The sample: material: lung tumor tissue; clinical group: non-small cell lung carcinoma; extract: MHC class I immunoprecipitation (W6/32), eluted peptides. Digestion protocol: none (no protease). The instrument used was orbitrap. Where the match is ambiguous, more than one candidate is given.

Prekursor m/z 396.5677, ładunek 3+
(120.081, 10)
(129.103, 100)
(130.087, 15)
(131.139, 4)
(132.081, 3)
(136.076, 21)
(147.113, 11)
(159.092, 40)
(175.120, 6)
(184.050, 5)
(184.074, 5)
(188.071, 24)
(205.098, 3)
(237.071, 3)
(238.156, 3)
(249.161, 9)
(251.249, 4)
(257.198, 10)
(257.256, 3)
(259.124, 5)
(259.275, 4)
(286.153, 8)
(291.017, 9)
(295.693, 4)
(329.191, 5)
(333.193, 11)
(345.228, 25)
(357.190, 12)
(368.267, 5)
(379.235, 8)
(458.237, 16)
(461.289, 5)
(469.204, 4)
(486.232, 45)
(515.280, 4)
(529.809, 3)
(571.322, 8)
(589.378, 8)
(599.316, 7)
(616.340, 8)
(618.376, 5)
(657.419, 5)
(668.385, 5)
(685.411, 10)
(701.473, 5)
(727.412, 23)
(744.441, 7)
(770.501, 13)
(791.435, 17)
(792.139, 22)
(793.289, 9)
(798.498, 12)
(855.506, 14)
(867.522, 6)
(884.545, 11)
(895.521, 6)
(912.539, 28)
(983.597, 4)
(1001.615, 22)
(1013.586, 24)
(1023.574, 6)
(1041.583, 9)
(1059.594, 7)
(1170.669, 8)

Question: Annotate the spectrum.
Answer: {"imm. W": 159.092, "y1": 205.098, "b2": 286.153, "a3": 329.191, "y2": 333.193, "b3": 357.190, "a4": 458.237, "y3": 461.289, "b4-NH3": 469.204, "b4": 486.232, "a5": 571.322, "y4": 589.378, "b5": 599.316, "b6": 727.412, "b7": 855.506, "y7-H2O": 884.545, "b8": 983.597, "y8-H2O": 1013.586}

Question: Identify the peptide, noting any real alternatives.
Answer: REAELKKKW, probability 99%

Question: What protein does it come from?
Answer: Guanine nucleotide-binding protein-like 3-like protein (GNL3L, Q9NVN8), residues 55 to 63.

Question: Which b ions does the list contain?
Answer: b2, b3, b4, b5, b6, b7 and b8.